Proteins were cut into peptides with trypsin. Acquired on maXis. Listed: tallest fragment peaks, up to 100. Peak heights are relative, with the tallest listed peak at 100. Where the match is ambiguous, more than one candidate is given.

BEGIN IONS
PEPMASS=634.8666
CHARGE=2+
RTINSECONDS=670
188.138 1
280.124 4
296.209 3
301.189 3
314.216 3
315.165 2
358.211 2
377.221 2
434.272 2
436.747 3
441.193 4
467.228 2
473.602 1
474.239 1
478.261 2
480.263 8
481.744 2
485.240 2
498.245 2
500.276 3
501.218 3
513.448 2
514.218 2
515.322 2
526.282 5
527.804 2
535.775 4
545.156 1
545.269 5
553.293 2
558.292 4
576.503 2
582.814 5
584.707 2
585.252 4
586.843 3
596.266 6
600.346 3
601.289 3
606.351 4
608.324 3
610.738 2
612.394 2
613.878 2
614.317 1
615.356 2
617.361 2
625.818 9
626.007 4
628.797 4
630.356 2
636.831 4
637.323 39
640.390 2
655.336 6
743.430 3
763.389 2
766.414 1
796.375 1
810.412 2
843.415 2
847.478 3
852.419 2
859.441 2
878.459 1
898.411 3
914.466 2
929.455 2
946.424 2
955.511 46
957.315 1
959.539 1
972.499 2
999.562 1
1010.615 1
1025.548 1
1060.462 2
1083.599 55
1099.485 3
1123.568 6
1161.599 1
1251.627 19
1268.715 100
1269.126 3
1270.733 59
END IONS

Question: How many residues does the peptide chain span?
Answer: Number of residues: 12.

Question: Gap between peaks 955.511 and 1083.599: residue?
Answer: gap=128.088; residue=lysine (K); residue mass=128.095

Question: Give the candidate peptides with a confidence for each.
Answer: GKKPDIDITGPK, probability 0.99

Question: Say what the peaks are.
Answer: 1268.715 = p, 1083.599 = y10, 955.511 = y9, 606.351 = y11^2, 296.209 = b3-H2O, 743.430 = y7, 301.189 = y3, 314.216 = b3, 553.293 = b11-NH3^2, 630.356 = y6, 478.261 = y9^2, 515.322 = y5, 1025.548 = b10

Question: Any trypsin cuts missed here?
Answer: Yes, 1: after K2.

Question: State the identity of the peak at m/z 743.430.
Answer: m/z 743.430 is labelled y7, which refers to the last 7 residues (IDITGPK), charge 1+.